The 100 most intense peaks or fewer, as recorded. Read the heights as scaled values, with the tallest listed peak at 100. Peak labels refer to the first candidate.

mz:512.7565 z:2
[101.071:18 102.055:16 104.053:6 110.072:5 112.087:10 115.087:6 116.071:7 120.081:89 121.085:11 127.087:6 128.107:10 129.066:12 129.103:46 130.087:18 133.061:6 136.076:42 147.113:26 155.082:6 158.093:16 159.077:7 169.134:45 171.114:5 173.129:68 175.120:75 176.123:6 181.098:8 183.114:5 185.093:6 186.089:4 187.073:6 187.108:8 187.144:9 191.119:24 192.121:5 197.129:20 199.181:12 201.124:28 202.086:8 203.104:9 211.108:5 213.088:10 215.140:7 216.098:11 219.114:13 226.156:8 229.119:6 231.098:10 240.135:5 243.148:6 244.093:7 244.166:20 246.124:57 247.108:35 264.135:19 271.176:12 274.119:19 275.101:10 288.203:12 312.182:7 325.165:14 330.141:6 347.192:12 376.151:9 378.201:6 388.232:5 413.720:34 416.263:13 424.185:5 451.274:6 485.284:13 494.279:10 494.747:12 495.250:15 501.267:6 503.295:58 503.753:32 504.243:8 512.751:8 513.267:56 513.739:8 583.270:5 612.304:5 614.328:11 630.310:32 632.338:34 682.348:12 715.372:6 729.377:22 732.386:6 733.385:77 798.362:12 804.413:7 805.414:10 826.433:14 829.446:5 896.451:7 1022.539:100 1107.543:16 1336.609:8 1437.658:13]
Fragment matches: 175.120 y1+ +R; 288.203 y2+ +L; 416.263 y3+ +Q; 503.295 y4+ +S; 632.338 y5+ +E; 733.385 y6+ +T; 896.451 y7+ +Y; 158.093 y1-NH3+; 271.176 y2-NH3+; 485.284 y4-H2O+; 243.148 y4-H2O++; 614.328 y5-H2O+; 715.372 y6-H2O+; 274.119 b2-H2O+; 275.101 b2-NH3+; 376.151 b3-NH3+; 101.071 a1+; 264.135 a2+; 503.753 p-H2O++; 504.243 p-NH3++; 102.055 immonium E; 112.087 immonium R-NH3; 136.076 immonium Y; 176.123 y1+ M+1
Candidate: QYTESQLR (99%)
PTMs: none | Molecular formula: C43H69N13O16 | Calculated mass: 1023.4985 Da | Precursor error: -0.1 ppm | Source protein: TP53-binding protein 1 (TP53BP1, Q12888) | Order not shown by the fragments: none

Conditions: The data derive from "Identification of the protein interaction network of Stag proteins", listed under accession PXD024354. Organism: Homo sapiens. Recorded for this sample: strain: HCT116 RAD21-mAID-mClover OsTIR1; material: chromatin-bound protein immunoprecipitate. Digestion was done with trypsin. MS instrument: Q Exactive. The software merged each recognised isotope cluster into one peak at charge 1.